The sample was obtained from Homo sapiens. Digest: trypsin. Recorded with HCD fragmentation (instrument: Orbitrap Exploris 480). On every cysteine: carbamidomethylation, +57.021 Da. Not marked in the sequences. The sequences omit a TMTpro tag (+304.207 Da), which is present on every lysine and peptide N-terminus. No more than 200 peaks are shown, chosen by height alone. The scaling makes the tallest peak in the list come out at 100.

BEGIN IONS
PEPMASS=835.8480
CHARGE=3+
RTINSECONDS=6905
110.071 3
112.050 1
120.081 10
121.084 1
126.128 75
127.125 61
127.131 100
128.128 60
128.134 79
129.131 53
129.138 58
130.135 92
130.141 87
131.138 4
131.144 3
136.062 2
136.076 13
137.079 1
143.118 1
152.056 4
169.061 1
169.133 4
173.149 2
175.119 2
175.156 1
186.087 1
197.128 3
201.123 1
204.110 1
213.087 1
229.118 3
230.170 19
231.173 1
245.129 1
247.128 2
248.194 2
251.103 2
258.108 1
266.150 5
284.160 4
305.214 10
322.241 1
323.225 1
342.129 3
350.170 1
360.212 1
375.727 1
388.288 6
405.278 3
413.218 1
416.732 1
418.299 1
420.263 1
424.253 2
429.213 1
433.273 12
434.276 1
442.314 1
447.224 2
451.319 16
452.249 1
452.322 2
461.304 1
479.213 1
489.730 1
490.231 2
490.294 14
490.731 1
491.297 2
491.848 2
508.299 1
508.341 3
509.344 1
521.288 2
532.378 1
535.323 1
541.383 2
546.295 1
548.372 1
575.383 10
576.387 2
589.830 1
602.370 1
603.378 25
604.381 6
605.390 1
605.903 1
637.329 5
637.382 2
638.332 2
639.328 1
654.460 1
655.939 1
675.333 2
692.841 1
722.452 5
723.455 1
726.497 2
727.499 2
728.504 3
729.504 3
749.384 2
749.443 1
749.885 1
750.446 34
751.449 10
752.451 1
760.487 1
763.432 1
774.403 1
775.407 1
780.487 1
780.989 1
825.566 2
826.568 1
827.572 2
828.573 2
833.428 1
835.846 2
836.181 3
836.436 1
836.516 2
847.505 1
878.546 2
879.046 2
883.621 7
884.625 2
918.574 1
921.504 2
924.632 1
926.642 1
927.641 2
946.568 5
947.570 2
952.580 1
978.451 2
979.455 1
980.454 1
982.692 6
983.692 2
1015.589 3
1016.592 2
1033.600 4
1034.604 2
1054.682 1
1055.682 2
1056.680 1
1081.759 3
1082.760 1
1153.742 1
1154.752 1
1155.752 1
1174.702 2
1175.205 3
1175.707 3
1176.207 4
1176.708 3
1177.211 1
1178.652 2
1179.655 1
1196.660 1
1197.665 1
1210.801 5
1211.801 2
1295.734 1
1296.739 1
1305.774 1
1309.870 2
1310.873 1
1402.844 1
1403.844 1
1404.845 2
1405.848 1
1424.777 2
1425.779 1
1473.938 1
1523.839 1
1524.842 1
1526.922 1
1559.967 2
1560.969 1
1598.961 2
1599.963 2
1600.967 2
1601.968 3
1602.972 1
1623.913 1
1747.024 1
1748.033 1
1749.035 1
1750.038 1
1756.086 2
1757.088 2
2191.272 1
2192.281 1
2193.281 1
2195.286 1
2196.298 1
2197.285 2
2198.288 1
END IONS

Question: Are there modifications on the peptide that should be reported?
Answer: The answer is no.

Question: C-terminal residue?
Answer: K = lysine.

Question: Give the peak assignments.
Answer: immonium F = 120.081 | immonium F isotope = 121.084 | reporter ion = 126.128 | reporter ion = 127.125 | reporter ion = 127.131 | reporter ion = 128.128 | reporter ion = 128.134 | reporter ion = 129.131 | reporter ion = 129.138 | reporter ion = 130.135 | reporter ion = 130.141 | reporter ion = 131.138 | reporter ion = 131.144 | immonium Y = 136.076 | immonium Y isotope = 137.079 | int PV-CO = 169.133 | int PV = 197.128 | int VE-CO = 201.123 | int VE = 229.118 | int FP = 245.129 | int SY = 251.103 | int PVS-H2O = 266.150 | int PVS = 284.160 | intact tag = 305.214 | int VSY = 350.170 | a1 = 405.278 | b1 = 433.273 | b1 isotope = 434.276 | y2²⁺ = 442.314 | int PVSY = 447.224 | y1 = 451.319 | y1 isotope = 452.322 | int SYVE = 479.213 | b2 = 490.294 | b2 isotope = 491.297 | y3²⁺ = 491.848 | int VK = 532.378 | y4²⁺ = 541.383 | int PVSYV = 546.295 | a3 = 575.383 | a3 isotope = 576.387 | b3 = 603.378 | b3 isotope = 604.381 | y5²⁺ = 605.903 | int PVSYVE = 675.333 | a4 = 722.452 | a4 isotope = 723.455 | b4 = 750.446 | b4 isotope = 751.449 | b4 2nd isotope = 752.451 | int EVVK = 760.487 | y8²⁺ = 780.487 | y8²⁺ isotope = 780.989 | precursor³⁺ = 835.846 | precursor³⁺ isotope = 836.181 | precursor³⁺ 2nd isotope = 836.516 | b5 = 847.505 | y10²⁺ = 878.546 | y10²⁺ isotope = 879.046 | y2 = 883.621 | y2 isotope = 884.625 | a6 = 918.574 | b6 = 946.568 | b6 isotope = 947.570 | y3 = 982.692 | y3 isotope = 983.692 | b7-H2O = 1015.589 | b7-H2O isotope = 1016.592 | b7 = 1033.600 | b7 isotope = 1034.604 | y4 = 1081.759 | y4 isotope = 1082.760 | b8-H2O = 1178.652 | b8-H2O isotope = 1179.655 | b8 = 1196.660 | b8 isotope = 1197.665 | y5 = 1210.801 | y5 isotope = 1211.801 | b9 = 1295.734 | b9 isotope = 1296.739 | y6 = 1309.870 | y6 isotope = 1310.873 | b10 = 1424.777 | b10 isotope = 1425.779 | b11 = 1523.839 | b11 isotope = 1524.842 | y8 = 1559.967 | y8 isotope = 1560.969 | y10 = 1756.086 | y10 isotope = 1757.088

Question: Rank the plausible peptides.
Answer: QGIFPVSYVEVVKK (0.99)

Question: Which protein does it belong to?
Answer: Sorbin and SH3 domain-containing protein 2 (SORBS2, O94875), residues 986 to 999.